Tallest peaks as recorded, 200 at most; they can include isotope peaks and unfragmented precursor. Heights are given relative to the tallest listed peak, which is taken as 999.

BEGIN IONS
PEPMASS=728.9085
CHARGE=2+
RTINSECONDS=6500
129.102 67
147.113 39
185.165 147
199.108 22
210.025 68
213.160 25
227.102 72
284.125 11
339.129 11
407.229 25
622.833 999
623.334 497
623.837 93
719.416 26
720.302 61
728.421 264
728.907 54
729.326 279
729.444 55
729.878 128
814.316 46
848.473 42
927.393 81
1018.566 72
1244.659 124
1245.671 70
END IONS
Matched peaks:
y1: 147.113
y3: 407.229
y6: 719.416
y7: 848.473
y9: 1018.566
y11: 1244.659
y11^2: 622.833
b2: 213.160
y1-H2O: 129.102
a2: 185.165
precursor^2: 728.907
int. PE-CO: 199.108
int. PE: 227.102
int. PEG: 284.125
y11^2 isotope: 623.334
y11^2 2nd isotope: 623.837
y11 isotope: 1245.671
Call: LVPEGIEGRVPYK
Conf.: 0.99
Not ruled out: none close
Elemental formula: C67H109N17O19; Explained intensity: 71%; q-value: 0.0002; Taxon: Pseudomonas putida; Measured neutral mass: 1455.802 Da; Residues whose order the peaks leave open: L1-V2, P3-E4, G5-I6, G8-V10, P11-Y12

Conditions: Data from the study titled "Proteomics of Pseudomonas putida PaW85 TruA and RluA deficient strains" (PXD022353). The sample was sourced from Pseudomonas putida KT2440. Protein cleavage by trypsin. Spectrometer: LTQ Orbitrap XL.